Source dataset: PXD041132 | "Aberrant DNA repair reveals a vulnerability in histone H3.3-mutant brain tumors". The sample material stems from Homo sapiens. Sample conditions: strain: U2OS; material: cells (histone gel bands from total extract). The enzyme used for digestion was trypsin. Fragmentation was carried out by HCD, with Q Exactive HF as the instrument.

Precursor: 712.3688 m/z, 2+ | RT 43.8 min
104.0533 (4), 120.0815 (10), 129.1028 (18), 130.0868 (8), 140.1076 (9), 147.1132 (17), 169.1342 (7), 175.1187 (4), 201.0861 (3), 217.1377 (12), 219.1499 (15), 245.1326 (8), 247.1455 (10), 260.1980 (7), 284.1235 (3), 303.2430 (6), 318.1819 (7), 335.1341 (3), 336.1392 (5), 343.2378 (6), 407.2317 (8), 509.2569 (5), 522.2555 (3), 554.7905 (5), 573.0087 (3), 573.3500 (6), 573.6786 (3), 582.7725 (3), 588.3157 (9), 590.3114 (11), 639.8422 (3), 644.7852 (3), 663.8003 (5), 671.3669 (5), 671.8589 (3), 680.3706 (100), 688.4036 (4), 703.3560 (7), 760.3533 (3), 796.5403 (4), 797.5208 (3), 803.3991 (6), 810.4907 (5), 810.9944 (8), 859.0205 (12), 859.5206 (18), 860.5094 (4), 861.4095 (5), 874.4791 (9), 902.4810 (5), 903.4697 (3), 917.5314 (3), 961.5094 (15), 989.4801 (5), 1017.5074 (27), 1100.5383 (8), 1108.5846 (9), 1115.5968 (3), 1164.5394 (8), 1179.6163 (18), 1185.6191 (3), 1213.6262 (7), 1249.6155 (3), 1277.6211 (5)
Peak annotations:
mz,ion
147.1132,y1 +K
260.1980,y2 +L
407.2317,y3 +M[Oxidation]
522.2555,y4 +D
1179.6163,y10
590.3114,y10^2+
245.1326,b2 +IM
803.3991,b7
902.4810,b8 +V
1017.5074,b9 +D
509.2569,b9^2+
1164.5394,b10 +M[Oxidation]
582.7725,b10^2+
1277.6211,b11 +L
129.1028,y1-18
130.0868,y1-17
343.2378,y3-64
1100.5383,b10-64
1213.6262,b11-64
217.1377,a2
874.4791,a8
680.3706,precursor-64^2+
703.3560,precursor-18^2+
104.0533,imm. M
Proposed peptide: IMVSRSEVDM[Oxidation]LK (confidence 99%)
PTMs: oxidation on M10
Formula: C59H106N16O20S2
Calculated mass: 1422.7211 Da
Bonds covered: 6 of 11
Measured neutral mass: 1422.723 Da
Order not shown by the fragments: I1-M2, V3-E7